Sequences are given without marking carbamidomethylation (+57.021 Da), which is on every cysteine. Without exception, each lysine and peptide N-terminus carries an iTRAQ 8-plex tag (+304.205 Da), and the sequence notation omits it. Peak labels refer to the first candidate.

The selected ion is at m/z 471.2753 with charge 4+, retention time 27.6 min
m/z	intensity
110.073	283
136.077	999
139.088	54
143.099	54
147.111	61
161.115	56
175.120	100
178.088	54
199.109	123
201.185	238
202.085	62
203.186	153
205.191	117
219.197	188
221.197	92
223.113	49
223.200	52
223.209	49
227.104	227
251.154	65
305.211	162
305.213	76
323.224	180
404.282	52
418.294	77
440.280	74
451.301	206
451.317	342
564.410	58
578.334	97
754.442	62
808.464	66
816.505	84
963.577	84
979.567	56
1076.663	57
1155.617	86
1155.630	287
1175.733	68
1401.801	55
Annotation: 136.077 = Imm-Y, 305.213 = cleaved tag, 451.317 = y1, 564.410 = y2, 808.464 = b4-H2O, 1155.630 = b7
Sequences that fit:
  RTYTLTDYLK [90%]
Modified residues: only the fixed ones
Formula: C72[13C]14H140N20[15N]2O24
Calculated monoisotopic mass: 1881.0821 Da
Precursor error: -5.3 ppm
Order not fixed by the main ion series: R1-D7

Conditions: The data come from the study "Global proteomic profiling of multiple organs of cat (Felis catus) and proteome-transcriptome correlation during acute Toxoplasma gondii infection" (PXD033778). The sample material stems from Felis catus. Protease: trypsin. The peptides were measured on TripleTOF 5600.